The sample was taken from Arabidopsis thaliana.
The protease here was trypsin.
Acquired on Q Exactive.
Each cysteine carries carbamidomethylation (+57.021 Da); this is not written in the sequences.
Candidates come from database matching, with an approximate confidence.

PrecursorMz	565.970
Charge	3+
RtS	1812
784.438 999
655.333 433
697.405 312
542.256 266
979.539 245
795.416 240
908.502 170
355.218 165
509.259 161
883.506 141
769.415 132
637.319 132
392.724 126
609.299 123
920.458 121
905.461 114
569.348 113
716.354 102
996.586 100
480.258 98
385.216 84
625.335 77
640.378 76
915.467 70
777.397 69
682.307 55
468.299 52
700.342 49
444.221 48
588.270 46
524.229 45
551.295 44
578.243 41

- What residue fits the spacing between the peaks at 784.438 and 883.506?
  The gap comes to 99.068. The residue that fits is valine (V), residue mass 99.068.

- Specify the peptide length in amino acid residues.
  Peptide length = 17 residues.

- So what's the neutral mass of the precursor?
  Neutral mass: 1694.888 Da; formula: (m/z − 1.00728) × 3.

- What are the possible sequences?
  GTPESVELVSGATIHAK
Estimated confidence: 99%
Other contenders: none

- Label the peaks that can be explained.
  - 355.218: y3
- 468.299: y4
- 569.348: y5
- 640.378: y6
- 697.405: y7
- 784.438: y8
- 392.724: y8++
- 883.506: y9
- 996.586: y10
- 769.415: y15++
- 979.539: y10-NH3
- 682.307: b7-H2O
- 655.333: internal PESVEL

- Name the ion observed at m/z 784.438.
  The ion at m/z 784.438 is y8, corresponding to the last 8 residues (SGATIHAK), charge 1+.

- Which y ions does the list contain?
  y3, y4, y5, y6, y7, y8, y9, y10 and y15.

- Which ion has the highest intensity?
  The ion at m/z 784.438 is y8, corresponding to the last 8 residues (SGATIHAK), charge 1+.